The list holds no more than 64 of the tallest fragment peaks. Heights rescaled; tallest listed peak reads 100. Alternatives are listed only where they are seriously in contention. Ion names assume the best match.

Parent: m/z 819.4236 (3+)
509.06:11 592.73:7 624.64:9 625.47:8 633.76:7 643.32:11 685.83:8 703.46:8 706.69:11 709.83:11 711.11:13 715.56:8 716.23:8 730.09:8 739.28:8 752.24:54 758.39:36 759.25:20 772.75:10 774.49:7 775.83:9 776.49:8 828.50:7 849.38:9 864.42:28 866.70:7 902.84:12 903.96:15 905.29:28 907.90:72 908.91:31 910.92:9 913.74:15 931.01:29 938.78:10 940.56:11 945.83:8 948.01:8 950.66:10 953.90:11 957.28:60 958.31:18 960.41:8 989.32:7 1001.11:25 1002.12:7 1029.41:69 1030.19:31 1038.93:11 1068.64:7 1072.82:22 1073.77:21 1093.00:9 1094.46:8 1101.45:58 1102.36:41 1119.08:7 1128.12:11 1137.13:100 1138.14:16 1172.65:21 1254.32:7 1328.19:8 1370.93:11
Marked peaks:
1068.64,y9
864.42,y15++
907.90,y16++ +S
957.28,y17++ +V
1029.41,y19++ +GS
1072.82,y20++ +S
715.56,y20+++
1101.45,y21++ +G
758.39,y22+++ +A
643.32,b8
948.01,y17-H2O++
940.56,y8 or b19++
Call: LAAGSGSVSLEDTTVKYLSETTAR
Probability correct: 0.90
Chemical formula: C104H174N28O40
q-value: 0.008
From protein: Flagellin A1 (flgA1, D4GWY0)
Species: Haloferax volcanii
Measured neutral mass: 2455.249 Da
Residues the ladder does not order: L1-A2, G6-S7, L10-V15, K16-R24

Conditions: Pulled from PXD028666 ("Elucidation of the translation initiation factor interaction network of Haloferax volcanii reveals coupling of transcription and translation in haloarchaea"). This sample is of Haloferax volcanii origin. The study maps the protein-protein interaction network of archaeal translation initiation factors and RNA polymerase subunits in Haloferax volcanii. N-terminally His6-tagged baits were overproduced in deletion or wild-type strains, affinity isolated under high salt, and co-isolated proteins identified by LC-MS/MS, with DHFR-overproducing and empty-vector strains as negative controls, in three biological replicates. The sample: material: cytoplasmic extract, nickel affinity eluate; extract: His6-tag co-affinity isolation, tryptic digest. Proteins were digested with trypsin. Mass spectrometer LTQ Orbitrap Velos, fragmentation CID. Fragment masses are of low resolution, good to about 0.5 m/z.